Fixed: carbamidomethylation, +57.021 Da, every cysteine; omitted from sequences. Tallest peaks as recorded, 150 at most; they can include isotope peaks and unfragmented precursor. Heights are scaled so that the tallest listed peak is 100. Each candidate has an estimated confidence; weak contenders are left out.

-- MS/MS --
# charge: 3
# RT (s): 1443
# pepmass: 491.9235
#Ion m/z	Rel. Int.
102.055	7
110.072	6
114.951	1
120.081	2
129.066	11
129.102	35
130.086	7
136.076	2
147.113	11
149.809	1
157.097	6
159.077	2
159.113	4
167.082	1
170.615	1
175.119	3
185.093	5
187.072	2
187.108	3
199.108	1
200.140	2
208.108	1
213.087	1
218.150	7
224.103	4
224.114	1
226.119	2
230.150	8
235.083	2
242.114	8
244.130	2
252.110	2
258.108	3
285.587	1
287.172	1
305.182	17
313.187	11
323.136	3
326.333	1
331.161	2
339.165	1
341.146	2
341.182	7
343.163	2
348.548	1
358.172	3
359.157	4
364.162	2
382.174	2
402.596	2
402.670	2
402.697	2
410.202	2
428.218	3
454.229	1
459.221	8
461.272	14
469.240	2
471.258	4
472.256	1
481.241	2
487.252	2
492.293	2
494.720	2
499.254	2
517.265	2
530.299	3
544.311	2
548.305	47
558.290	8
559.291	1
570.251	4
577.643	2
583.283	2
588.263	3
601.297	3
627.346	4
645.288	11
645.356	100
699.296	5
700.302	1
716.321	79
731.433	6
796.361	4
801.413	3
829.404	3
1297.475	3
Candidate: AGETKNDLPSGVSAK (confidence 0.99)
Chemical formula: C61H104N18O24
Error: +1.1 ppm
Cleavages seen: 12 of 14
Protein's organism: Schistosoma mansoni
Measured neutral mass: 1472.749 Da
Fragment annotation:
147.113 y1
218.150 y2
305.182 y3
461.272 y5
548.305 y6
645.356 y7
129.066 b2
258.108 b3
359.157 b4
487.252 b5
244.130 b5(2+)
601.297 b6
716.321 b7
829.404 b8
129.102 y1-H2O
130.086 y1-NH3
200.140 y2-H2O
287.172 y3-H2O
530.299 y6-H2O
627.346 y7-H2O
341.146 b4-H2O
469.240 b5-H2O
583.283 b6-H2O
699.296 b7-NH3
331.161 a4
801.413 a8
157.097 int(GV)
159.077 int(SA)
159.113 int(VS-CO)
167.082 int(PS-H2O)
185.093 int(PS)
187.072 int(GE)
187.108 int(VS)
224.103 int(PSG-H2O)
230.150 int(TK)
242.114 int(PSG)
341.182 int(PSGV)
343.163 int(NDL)
358.172 int(KND)
428.218 int(PSGVS)
459.221 int(TKND)
471.258 int(KNDL)
499.254 int(PSGVSA)
102.055 E immonium
700.302 b7-NH3 M+1

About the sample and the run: The sample was obtained from Schistosoma mansoni. The sample: material: esophageal fragment; time: adult, 45 days after mouse infection. Proteolysis was carried out with trypsin.